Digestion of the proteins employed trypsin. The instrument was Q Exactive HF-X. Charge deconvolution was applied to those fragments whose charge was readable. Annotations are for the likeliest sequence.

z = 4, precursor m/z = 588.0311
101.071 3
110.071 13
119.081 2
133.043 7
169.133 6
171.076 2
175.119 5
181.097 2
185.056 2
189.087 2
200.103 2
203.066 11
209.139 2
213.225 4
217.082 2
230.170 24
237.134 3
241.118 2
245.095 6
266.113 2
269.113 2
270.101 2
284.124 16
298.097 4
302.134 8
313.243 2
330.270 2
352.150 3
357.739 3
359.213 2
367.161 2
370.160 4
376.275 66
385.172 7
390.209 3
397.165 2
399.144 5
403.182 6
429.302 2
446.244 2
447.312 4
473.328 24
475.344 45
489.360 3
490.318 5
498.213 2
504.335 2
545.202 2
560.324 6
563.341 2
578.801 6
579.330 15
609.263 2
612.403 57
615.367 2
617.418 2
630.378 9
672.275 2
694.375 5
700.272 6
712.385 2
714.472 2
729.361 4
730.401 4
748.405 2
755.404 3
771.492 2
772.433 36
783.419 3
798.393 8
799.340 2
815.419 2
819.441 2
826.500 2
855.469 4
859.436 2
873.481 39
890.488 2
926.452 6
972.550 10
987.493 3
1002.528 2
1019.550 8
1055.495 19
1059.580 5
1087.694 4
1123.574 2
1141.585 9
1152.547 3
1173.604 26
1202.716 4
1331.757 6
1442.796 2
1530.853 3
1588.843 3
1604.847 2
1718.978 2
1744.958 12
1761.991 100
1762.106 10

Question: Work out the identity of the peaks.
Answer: 376.275 y1, 490.318 y2, 694.375 y4, 890.488 y6, 798.393 b5, 926.452 b6, 1055.495 b7, 1152.547 b8, 630.378 y4-CH4SO, 826.500 y6-CH4SO, 101.071 Imm-Q, 110.071 Imm-H, 133.043 Imm-C(cam), 230.170 tag ion

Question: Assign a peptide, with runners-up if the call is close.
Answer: (+229.16)-HSQTDQEPM(+15.99)C(+57.02)PVGM(+15.99)NK(+229.16), 99%

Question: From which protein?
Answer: Collagen alpha-2(IV) chain (COL4A2, P08572), residues 1495 to 1510.

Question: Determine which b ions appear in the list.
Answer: b5, b6, b7 and b8.